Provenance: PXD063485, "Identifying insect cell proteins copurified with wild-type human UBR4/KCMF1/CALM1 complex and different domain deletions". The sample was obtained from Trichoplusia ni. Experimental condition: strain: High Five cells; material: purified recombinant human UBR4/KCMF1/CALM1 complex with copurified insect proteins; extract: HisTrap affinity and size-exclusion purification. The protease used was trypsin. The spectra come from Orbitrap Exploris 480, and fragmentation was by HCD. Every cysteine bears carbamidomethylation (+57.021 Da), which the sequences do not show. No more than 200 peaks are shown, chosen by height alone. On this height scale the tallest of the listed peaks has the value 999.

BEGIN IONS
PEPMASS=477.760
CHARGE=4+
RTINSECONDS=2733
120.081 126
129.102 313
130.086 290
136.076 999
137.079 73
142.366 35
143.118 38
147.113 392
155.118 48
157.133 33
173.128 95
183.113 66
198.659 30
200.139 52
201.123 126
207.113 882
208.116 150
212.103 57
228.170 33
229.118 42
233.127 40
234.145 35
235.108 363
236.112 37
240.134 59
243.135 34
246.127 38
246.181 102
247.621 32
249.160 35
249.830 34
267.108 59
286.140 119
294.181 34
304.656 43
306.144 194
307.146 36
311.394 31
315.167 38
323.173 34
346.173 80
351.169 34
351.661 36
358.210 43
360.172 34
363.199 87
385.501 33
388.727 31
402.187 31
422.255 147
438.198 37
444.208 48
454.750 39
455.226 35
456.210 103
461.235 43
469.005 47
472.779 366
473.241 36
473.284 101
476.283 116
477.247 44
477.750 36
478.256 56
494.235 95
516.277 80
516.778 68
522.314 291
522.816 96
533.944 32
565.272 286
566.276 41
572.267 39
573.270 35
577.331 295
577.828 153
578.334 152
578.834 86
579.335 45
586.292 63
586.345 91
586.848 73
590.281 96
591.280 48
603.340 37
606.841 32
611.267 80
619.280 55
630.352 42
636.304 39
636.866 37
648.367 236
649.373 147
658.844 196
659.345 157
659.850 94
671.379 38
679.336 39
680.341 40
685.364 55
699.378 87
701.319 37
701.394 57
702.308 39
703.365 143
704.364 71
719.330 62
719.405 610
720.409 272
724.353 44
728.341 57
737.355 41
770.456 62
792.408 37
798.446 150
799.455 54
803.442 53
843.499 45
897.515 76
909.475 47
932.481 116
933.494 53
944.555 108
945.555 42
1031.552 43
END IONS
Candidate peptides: {"QKTDYTQVTGERAAIVK": "99%"}
Chemical formula: C82H138N24O28
Monoisotopic mass: 1907.0112 Da
Matched intensity: 38%
Order not fixed by the main ion series: Q1-T3, G10-I15
Identified fragments: 120.08 [b2-H2O^2+]; 129.10 [y1-H2O]; 130.09 [y1-NH3]; 136.08 [Imm-Y]; 137.08 [Imm-Y isotope]; 147.11 [y1]; 228.17 [y2-H2O]; 240.13 [b2-NH3]; 246.18 [y2]; 358.21 [b3]; 360.17 [b6-H2O^2+]; 422.26 [y8^2+]; 455.23 [b4-H2O]; 456.21 [b4-NH3]; 472.78 [y9^2+]; 473.24 [b4]; 473.28 [y9^2+ isotope]; 522.31 [y10^2+]; 522.82 [y10^2+ isotope]; 577.33 [y11-H2O^2+]; 577.83 [y11-H2O^2+ isotope]; 578.33 [y11-H2O^2+ 2nd isotope]; 578.83 [y11-H2O^2+ 3rd isotope]; 586.35 [y11^2+]; 586.85 [y11^2+ isotope]; 619.28 [b5-NH3]; 636.30 [b5]; 636.87 [y12^2+]; 719.33 [b6-H2O]; 737.36 [b6]; 843.50 [y8]; 944.56 [y9]; 945.56 [y9 isotope]